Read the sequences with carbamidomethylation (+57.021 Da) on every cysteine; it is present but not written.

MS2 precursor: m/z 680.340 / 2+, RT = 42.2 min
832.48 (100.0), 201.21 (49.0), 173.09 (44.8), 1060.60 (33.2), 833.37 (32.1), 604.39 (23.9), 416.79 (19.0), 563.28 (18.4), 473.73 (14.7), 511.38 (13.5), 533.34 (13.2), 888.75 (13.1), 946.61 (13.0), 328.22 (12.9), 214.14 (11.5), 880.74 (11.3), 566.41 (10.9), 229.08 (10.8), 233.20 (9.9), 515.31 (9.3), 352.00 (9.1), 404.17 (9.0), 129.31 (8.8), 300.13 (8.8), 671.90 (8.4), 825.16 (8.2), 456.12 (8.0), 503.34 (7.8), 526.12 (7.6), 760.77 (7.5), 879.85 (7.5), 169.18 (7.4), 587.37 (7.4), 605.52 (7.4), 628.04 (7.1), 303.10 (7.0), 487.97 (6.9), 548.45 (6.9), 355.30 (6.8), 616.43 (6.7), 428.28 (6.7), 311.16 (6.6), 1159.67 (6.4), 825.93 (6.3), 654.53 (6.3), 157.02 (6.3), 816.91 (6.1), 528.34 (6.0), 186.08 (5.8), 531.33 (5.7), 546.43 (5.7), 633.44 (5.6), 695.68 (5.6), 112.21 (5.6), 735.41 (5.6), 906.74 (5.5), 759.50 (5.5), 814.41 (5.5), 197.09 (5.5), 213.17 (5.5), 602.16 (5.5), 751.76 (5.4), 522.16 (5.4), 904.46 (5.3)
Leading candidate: SIVNNPMAETGAR 0.99
Mods: none | Chemical formula: C55H94N18O20S | Calculated monoisotopic mass: 1358.6612 Da | Bonds covered: 8 of 12 | Residues whose order the peaks leave open: S1-I2, T10-R13
Annotated peaks: 832.48 (y8), 201.21 (b2), 173.09 (a2), 1060.60 (y10), 833.37 (y8 isotope), 604.39 (y6), 416.79 (y8++), 473.73 (y9++), 511.38 (b5-NH3), 533.34 (y5), 946.61 (y9), 515.31 (y5-H2O), 404.17 (y4), 300.13 (b3), 587.37 (y6-NH3), 605.52 (y6 isotope), 1159.67 (y11), 528.34 (b5), 735.41 (y7), 814.41 (y8-H2O)

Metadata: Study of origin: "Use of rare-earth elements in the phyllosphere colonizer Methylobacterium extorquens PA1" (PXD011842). Species sampled: Methylorubrum extorquens PA1. Proteins were digested with trypsin. Instrument and fragmentation method: Orbitrap Fusion, HCD. Fragment m/z values are accurate only to about 0.5.